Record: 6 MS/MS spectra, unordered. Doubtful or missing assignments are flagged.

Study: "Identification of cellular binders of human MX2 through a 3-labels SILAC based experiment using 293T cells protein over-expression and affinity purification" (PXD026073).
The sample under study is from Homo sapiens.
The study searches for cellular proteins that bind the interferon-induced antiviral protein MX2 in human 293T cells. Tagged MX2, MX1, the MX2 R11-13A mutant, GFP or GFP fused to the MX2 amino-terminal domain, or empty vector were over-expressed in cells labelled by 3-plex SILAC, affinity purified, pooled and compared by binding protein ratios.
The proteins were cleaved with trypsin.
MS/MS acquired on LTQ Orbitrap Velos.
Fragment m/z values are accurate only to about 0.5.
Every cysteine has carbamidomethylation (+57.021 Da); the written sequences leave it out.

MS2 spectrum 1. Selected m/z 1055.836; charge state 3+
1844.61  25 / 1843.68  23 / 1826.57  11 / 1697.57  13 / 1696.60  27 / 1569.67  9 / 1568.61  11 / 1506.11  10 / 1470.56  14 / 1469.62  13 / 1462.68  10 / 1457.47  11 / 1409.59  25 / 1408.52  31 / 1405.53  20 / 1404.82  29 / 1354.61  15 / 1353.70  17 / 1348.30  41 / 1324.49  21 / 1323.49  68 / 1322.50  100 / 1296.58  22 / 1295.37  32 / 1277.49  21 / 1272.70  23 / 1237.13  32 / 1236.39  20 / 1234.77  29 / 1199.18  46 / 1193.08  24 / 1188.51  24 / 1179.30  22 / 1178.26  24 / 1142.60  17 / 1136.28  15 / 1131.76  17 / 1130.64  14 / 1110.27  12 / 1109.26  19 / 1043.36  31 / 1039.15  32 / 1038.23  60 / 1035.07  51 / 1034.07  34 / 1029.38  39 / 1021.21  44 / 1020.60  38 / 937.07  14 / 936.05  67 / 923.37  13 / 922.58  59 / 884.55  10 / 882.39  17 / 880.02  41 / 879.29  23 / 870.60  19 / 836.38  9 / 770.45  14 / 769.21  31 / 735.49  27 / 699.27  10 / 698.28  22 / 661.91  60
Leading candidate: EMAQYASNITSVLCQFPSQQIANILDSH
Posterior probability: 90%
Modified residues: only the fixed ones | Bonds covered: 16 of 27 | Protein match: Acetyl-CoA carboxylase 1 (ACACA, Q13085)
What each peak is: y12^2 at 661.91, y6 at 698.28, y6 M+1 at 699.27, y13^2 at 735.49, y7 at 769.21, y15^2 at 879.29, y8 at 882.39, b16^2 at 922.58, y16^2 at 936.05, y18^2 at 1029.38, b10 at 1109.26, b10 M+1 at 1110.27, y20^2 at 1136.28, b20^2 at 1142.60, y21^2 at 1193.08, b21^2 at 1199.18, b22^2 at 1234.77, y22^2 at 1236.39, b12-18 at 1277.49, b12 at 1295.37, y12 at 1322.50, y12 M+1 at 1323.49, b24^2 at 1348.30, y24^2 at 1353.70, b25^2 at 1404.82, b13 at 1408.52, b13 M+1 at 1409.59, y13 at 1469.62, y13 M+1 at 1470.56, b27^2 at 1506.11, b14 at 1568.61, b14 M+1 at 1569.67, b15 at 1696.60, b15 M+1 at 1697.57, b16 at 1843.68, b16 M+1 at 1844.61

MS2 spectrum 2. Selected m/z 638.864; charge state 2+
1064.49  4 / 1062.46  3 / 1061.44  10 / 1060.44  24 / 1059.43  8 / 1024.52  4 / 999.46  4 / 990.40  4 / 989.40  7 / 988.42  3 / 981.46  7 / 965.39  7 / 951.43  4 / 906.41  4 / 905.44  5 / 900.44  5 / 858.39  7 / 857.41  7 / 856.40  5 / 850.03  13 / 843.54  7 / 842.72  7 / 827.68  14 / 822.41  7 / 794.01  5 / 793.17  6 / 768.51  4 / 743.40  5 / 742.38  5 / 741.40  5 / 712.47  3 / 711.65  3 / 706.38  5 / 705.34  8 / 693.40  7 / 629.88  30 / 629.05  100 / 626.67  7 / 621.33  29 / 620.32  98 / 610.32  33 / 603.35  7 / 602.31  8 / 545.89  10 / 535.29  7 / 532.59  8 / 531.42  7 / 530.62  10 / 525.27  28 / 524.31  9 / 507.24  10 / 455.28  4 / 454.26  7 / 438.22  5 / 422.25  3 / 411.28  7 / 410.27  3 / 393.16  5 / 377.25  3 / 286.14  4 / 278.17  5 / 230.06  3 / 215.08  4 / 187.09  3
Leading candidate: VLLEEGSATVPR(+6.02)
Posterior probability: 70%
Also possible: something else (confidence 30%)
What each peak is: y2 at 278.17, y3 at 377.25, y7 at 693.40, y8 at 822.41, b9 at 900.44, y9 at 951.43, b10-18 at 981.46, b10 at 999.46, y10 at 1064.49

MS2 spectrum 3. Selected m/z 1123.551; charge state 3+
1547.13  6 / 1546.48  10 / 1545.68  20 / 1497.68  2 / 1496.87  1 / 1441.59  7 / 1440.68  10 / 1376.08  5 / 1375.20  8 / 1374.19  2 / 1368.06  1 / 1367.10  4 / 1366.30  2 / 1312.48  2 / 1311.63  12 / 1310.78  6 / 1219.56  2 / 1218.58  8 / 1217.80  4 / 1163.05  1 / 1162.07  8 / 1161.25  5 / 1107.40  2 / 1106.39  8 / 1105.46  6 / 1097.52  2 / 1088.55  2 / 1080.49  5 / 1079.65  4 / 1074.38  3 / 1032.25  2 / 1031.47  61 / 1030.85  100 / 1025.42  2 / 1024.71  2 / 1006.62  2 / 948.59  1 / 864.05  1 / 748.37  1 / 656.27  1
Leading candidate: FMPIMQWLYFDALECLPEDK(+4.03)EVLTEDK(+4.03)
Posterior probability: 90%
Modified residues: a SILAC label on K20 and a SILAC label on K27 | Bonds covered: 8 of 26 | Protein match: Ubiquitin-like modifier-activating enzyme 1 (UBA1, P22314)
What each peak is: b6 at 748.37, y25^3 at 1030.85, y18^2 at 1080.49, y19^2 at 1162.07, y20^2 at 1218.58, y11 at 1310.78, y21^2 at 1311.63, y22^2 at 1375.20, y23^2 at 1440.68, y25^2 at 1545.68

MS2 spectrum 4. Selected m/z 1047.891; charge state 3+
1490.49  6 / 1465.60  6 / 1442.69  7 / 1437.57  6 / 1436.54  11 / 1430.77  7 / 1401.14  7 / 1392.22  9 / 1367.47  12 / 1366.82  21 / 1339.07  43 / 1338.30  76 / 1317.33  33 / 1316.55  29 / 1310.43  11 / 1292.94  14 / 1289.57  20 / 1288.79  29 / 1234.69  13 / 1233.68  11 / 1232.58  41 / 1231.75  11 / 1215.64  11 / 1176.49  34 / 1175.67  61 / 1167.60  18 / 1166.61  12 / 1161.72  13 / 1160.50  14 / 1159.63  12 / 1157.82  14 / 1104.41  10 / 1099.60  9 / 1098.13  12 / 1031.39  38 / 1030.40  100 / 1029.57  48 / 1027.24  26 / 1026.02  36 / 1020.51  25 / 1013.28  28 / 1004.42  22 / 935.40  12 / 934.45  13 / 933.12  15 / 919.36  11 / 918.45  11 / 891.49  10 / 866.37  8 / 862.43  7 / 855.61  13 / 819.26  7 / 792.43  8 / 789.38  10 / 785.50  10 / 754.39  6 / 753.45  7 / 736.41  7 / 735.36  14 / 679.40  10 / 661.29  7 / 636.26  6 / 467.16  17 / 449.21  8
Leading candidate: VPGPVQQALQSAEMSLDEIEQVILVGGATR(+6.02)
Posterior probability: 90%
Modified residues: a heavy SILAC label on R30 | Bonds covered: 7 of 29 | Protein match: Hypoxia up-regulated protein 1 (HYOU1, Q9Y4L1)
What each peak is: y5-18 at 449.21, y5 at 467.16, y7-18 at 661.29, y7 at 679.40, y8 at 792.43, b16^2 at 819.26, a9 at 862.43, y9 at 891.49, b12-17 at 1159.63, b22-18^2 at 1166.61, b22^2 at 1175.67, b23^2 at 1232.58, b24^2 or b13-17 at 1288.79, b25^2 at 1338.30, b26^2 at 1366.82, b28^2 at 1430.77, b14 or y27-17^2 at 1436.54

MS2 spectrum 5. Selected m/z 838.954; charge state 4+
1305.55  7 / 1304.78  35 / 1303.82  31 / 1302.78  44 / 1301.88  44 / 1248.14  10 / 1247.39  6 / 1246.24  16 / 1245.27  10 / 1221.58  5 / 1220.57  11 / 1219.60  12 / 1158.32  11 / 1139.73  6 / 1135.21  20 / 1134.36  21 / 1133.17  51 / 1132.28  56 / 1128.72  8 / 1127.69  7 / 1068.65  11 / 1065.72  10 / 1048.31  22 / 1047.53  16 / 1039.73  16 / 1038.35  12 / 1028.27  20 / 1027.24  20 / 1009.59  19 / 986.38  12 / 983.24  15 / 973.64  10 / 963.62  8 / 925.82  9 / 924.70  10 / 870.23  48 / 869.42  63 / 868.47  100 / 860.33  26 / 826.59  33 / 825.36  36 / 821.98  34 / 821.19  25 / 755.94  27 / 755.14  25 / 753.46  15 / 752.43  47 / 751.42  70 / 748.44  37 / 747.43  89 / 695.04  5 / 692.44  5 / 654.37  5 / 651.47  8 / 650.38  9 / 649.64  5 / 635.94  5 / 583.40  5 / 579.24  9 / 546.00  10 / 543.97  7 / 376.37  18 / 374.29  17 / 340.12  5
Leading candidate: no peptide assigned

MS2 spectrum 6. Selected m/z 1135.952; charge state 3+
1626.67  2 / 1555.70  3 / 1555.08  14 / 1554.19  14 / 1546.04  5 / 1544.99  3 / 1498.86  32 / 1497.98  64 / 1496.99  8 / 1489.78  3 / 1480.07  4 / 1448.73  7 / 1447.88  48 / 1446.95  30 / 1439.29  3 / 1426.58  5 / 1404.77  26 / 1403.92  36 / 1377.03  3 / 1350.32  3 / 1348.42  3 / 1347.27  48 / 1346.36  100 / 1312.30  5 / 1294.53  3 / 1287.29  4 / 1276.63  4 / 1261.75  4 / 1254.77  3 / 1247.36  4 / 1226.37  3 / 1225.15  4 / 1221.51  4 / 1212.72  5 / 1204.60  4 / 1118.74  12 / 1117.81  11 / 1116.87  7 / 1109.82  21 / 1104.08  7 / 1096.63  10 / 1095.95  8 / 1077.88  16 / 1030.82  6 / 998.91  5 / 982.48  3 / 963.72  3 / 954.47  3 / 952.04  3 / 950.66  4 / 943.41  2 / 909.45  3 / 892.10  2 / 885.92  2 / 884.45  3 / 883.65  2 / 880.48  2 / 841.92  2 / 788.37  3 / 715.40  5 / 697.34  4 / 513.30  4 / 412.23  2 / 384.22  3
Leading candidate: GVAALTSDPAVQAIVLDTASDVLDK(+4.03)ASSLIEEAK(+4.03)
Posterior probability: 90%
Modified residues: a SILAC label on K25 and a SILAC label on K34 | Bonds covered: 9 of 33 | Protein match: Talin-1 (TLN1, Q9Y490)
What each peak is: b5 at 412.23, b6 at 513.30, b8 at 715.40, y8 at 880.48, b10 at 883.65, y18^2 at 950.66, b11 at 982.48, y23^2 at 1212.72, b14-18 at 1276.63, y26^2 at 1346.36, y27^2 at 1403.92, y28^2 at 1446.95, y29^2 at 1497.98, y30^2 at 1554.19